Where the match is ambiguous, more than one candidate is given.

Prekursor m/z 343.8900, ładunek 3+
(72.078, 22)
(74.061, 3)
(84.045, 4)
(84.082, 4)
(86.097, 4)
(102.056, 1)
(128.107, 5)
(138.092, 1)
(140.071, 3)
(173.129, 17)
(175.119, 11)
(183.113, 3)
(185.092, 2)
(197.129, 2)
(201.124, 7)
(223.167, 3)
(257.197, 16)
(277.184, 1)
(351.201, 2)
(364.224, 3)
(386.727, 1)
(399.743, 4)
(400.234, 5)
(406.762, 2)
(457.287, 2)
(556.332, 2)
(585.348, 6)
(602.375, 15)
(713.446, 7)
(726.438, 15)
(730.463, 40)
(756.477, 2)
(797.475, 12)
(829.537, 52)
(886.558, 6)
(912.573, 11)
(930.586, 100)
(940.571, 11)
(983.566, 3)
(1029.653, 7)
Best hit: VTVKSAIRR
How sure: very strong, 99%
Modified residues: none
Calculated monoisotopic mass: 1028.6455 Da
Bond coverage: 5 of 8
Taxon: Homo sapiens
Measured neutral mass: 1028.648 Da
Annotated peaks: 175.12 = y1, 602.38 = y5, 730.46 = y6, 829.54 = y7, 277.18 = y7^3+, 930.59 = y8, 201.12 = b2, 585.35 = y5-NH3, 713.45 = y6-NH3, 406.76 = y7-NH3^2+, 912.57 = y8-H2O, 457.29 = y8-NH3^2+, 183.11 = b2-H2O, 173.13 = a2, 1029.65 = parent, 74.06 = Imm-T, 84.08 = Imm-K-NH3, 86.10 = Imm-L/I

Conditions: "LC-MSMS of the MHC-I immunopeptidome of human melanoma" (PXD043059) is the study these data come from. Sample organism: Homo sapiens. Conditions of this sample: extract: MHC class I immunoprecipitated peptides. No protease step here; the peptides were measured undigested. Analysis was carried out on orbitrap.